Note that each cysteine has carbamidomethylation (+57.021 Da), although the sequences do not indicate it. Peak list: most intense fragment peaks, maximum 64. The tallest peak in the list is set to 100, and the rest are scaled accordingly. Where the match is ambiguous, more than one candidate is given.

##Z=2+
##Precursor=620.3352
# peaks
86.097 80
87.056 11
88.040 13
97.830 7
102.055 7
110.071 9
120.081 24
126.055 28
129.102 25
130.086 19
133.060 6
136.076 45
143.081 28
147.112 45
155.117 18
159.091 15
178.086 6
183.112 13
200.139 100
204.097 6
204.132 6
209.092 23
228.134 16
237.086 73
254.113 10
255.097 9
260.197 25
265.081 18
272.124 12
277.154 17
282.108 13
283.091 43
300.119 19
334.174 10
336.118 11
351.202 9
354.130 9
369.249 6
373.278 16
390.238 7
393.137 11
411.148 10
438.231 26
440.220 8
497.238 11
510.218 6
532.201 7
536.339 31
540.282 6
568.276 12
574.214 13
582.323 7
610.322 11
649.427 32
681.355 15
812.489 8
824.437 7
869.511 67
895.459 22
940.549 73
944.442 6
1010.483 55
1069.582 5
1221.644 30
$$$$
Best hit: (ac)-QEAGYLYLIK
Confidence: 0.45
Observed mass: 1238.656 Da
Ion assignments: 86.097 [immonium L/I]; 102.055 [immonium E]; 129.102 [y1-H2O]; 130.086 [y1-NH3]; 136.076 [immonium Y]; 143.081 [a1]; 147.112 [y1]; 260.197 [y2]; 272.124 [a2]; 277.154 [int. YL]; 282.108 [b2-H2O]; 283.091 [b2-NH3]; 300.119 [b2]; 334.174 [int. GYL]; 354.130 [b3-NH3]; 373.278 [y3]; 390.238 [int. LYL]; 411.148 [b4-NH3]; 440.220 [int. YLY]; 497.238 [int. GYLY]; 536.339 [y4]; 574.214 [b5-NH3]; 649.427 [y5]; 812.489 [y6]; 869.511 [y7]; 940.549 [y8]; 1069.582 [y9]

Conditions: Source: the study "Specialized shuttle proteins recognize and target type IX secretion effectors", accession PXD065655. The analysed material came from Flavobacterium johnsoniae. Digestion was done with trypsin. Recorded on Q Exactive Plus. The peak lists were processed by MaxQuant, which moves fragments of known charge to their 1+ m/z.